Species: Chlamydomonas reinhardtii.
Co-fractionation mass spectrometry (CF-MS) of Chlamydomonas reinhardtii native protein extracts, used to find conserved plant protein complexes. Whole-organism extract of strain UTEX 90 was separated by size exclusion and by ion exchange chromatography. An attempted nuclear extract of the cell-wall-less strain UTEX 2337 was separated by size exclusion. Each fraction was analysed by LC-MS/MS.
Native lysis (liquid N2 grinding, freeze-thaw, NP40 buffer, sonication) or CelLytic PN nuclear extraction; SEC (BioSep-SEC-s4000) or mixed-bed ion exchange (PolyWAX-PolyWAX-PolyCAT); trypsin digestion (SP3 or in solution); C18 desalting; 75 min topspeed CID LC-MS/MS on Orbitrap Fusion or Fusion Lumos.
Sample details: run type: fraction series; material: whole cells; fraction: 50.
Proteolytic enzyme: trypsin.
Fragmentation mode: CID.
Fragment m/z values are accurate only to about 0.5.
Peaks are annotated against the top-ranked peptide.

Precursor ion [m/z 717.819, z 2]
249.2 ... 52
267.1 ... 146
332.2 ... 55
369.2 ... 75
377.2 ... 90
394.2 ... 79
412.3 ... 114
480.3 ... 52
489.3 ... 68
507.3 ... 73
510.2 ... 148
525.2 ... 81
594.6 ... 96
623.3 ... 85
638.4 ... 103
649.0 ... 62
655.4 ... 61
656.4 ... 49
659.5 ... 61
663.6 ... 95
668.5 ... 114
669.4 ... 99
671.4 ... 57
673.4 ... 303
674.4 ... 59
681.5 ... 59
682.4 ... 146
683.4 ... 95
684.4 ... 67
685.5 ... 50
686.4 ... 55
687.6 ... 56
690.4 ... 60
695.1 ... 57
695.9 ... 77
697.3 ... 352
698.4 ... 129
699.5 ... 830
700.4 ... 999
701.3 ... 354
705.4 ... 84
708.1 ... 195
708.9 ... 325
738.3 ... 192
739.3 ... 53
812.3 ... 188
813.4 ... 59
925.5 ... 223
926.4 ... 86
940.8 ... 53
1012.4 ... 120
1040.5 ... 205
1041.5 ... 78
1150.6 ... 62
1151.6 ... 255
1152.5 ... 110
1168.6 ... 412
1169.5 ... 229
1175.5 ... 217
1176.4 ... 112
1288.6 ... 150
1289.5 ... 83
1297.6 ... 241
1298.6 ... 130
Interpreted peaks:
y(4)+	480.3
y(7)+	697.3
y(8)+	812.3
y(9)+	925.5
y(10)+	1040.5
y(11)+	1168.6
y(12)+	1297.6
b(2)+	267.1
b(4)+	510.2
b(5)+	623.3
b(6)+	738.3
b(10)+	1012.4
b(11)+	1175.5
b(12)+	1288.6
y(11)-H2O+	1150.6
y(11)-NH3+	1151.6
b(2)-H2O+	249.2
b(3)-H2O+	377.2
prec-H2O++	708.9
y(7)+ isotope	698.4
b(6)+ isotope	739.3
y(9)+ isotope	926.4
y(10)+ isotope	1041.5
y(11)-NH3+ isotope	1152.5
y(11)+ isotope	1169.5
b(11)+ isotope	1176.4
b(12)+ isotope	1289.5
y(12)+ isotope	1298.6
First choice: HEQDLDCGGGYIK
Estimated probability: 0.99
PTMs: none
Formula: C60H91N17O22S
Calculated mass: 1433.6245 Da
Explained intensity: 48%
Protein: Calreticulin (Q9STD3)
Protein positions: 100-112
Taxon: Chlamydomonas reinhardtii
Precursor neutral mass: 1433.623 Da